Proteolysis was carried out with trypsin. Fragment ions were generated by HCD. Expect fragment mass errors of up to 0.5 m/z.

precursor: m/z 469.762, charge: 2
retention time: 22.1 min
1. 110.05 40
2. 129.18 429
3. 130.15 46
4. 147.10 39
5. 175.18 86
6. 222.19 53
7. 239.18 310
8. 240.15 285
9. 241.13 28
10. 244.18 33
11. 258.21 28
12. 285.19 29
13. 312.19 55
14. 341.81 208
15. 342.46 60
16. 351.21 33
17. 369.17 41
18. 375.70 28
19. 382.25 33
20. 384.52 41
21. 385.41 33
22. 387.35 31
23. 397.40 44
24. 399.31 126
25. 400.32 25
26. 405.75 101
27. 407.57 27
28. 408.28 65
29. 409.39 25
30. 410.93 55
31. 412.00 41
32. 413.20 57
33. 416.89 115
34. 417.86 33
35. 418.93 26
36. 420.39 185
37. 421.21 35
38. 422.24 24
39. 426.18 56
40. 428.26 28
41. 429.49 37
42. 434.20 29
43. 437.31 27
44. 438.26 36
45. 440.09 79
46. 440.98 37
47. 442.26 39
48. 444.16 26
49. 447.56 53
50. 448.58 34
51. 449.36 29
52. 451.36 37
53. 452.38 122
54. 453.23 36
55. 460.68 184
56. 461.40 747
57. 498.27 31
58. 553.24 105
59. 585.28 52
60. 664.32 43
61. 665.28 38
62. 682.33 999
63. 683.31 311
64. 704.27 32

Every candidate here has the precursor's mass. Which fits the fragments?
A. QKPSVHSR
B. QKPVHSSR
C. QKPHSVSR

Which one? A, QKPSVHSR. Match counts for b and y ions: 9 for A, 7 for B and 7 for C.

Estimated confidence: very strong
Ions assigned:
- 110.05: immonium H
- 175.18: y1
- 239.18: b2-H2O
- 244.18: y2-H2O
- 341.81: y6^2+
- 399.31: y3
- 400.32: y3 isotope
- 405.75: y7^2+
- 460.68: precursor-H2O^2+
- 498.27: y4
- 585.28: y5
- 664.32: y6-H2O
- 682.33: y6
- 683.31: y6 isotope